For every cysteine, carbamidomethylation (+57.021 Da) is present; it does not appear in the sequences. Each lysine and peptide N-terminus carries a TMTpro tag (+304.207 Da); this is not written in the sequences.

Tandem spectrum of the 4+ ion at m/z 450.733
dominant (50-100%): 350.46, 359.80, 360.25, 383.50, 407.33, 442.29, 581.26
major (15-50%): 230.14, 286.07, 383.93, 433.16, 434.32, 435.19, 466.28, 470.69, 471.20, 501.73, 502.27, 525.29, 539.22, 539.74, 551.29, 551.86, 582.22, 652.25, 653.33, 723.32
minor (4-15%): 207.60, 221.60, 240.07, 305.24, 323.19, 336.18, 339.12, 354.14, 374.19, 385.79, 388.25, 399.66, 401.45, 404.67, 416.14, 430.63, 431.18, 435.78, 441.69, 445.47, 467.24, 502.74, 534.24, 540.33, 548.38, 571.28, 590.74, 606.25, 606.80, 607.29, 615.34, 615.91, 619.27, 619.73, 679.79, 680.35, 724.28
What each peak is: 466.28: y4 | 581.26: y5 | 652.25: y6 | 723.32: y7 | 430.63: y8 2+ | 501.73: y10 2+ | 551.29: y11 2+ | 615.34: y12 2+ | 679.79: y13 2+ | 442.29: b1 | 221.60: b1 2+ | 571.28: b2 | 350.46: b3 2+ | 539.22: b7 2+ | 360.25: b7 3+ | 383.93: b8 3+ | 407.33: b9 3+ | 467.24: y4 13C | 582.22: y5 13C | 653.33: y6 13C | 724.28: y7 13C
Sequence: HEQVAAHAADGYAR
Posterior probability: 99%
Close rivals: n/a
Modified residues: only the fixed ones
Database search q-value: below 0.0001
Measured neutral mass: 1798.903 Da
Order not shown by the fragments: G11-R14

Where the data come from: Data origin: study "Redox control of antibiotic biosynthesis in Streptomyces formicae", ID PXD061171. The specimen is from Streptomyces formicae. Conditions of this sample: material: whole-cell biomass; medium: SFM agar; time: 5 days growth. The digestion used trypsin. The measurements used Orbitrap Eclipse as the mass spectrometer and CID for fragmentation. The fragment scans are low resolution (about ±0.5 m/z).